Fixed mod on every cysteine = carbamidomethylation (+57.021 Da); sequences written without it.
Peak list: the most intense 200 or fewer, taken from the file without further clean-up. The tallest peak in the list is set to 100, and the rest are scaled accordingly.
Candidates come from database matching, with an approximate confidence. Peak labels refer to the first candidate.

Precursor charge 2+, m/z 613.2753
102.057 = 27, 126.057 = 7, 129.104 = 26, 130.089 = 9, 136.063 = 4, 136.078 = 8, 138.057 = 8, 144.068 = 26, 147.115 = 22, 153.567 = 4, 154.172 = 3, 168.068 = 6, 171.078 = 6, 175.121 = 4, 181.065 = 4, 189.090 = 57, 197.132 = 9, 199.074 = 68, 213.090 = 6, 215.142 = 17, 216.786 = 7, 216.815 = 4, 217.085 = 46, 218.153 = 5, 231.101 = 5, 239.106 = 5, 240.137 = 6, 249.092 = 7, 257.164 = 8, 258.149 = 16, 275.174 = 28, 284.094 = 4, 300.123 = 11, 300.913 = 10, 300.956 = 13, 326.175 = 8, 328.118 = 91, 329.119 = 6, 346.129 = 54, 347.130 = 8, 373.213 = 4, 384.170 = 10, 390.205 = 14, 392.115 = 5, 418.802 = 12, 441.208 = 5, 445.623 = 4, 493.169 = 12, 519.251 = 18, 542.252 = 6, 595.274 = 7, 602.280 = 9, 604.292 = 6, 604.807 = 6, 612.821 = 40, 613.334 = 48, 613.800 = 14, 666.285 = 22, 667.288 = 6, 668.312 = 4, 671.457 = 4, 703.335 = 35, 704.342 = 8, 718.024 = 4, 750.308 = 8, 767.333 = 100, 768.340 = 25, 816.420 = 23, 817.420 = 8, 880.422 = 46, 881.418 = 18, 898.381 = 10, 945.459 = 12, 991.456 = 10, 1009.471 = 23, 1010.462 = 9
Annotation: y1 = 147.115, y2 = 275.174, y3 = 390.205, y4 = 519.251, y5 = 666.285, y6 = 767.333, y6^2+ = 384.170, y7 = 880.422, y8 = 1009.471, b2 = 217.085, b3 = 346.129, y1-H2O = 129.104, y1-NH3 = 130.089, y2-H2O = 257.164, y2-NH3 = 258.149, y6-CH4SO = 703.335, y6-NH3 = 750.308, y7-CH4SO = 816.420, y8-H2O = 991.456, b2-H2O = 199.074, b3-H2O = 328.118, b4-H2O = 441.208, b5-H2O = 542.252, a2 = 189.090, IT-H2O internal = 197.132, TE-H2O internal = 213.090, IT internal = 215.142, TE internal = 231.101, TM[+15.9949] internal = 249.092, M[+15.9949]ED internal = 392.115, TM[+15.9949]ED internal = 493.169, immonium E = 102.057, b3-H2O isotope = 329.119, b3 isotope = 347.130, y5 isotope = 667.288, y6-CH4SO isotope = 704.342, y6 isotope = 768.340, y7-CH4SO isotope = 817.420, y7 isotope = 881.418
Top candidate: DTEITM[+15.9949]EDQK
Match confidence: very strong
Next best: none close
Molecular formula: C48H80N12O23S
Theoretical neutral mass: 1224.5180 Da
Precursor error: +14.7 ppm
Matched intensity: 72%

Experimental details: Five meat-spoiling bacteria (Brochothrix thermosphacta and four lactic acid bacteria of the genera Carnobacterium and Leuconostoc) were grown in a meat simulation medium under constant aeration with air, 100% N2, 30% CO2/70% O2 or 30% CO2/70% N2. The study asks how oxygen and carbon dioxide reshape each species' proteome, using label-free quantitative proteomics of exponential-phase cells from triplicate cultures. Sample details: material: bacterial cells; medium: meat simulation medium; time: exponential growth phase. Protein digestion was performed with trypsin. The fragmentation method was HCD, and the measurements were made on Q Exactive HF-X.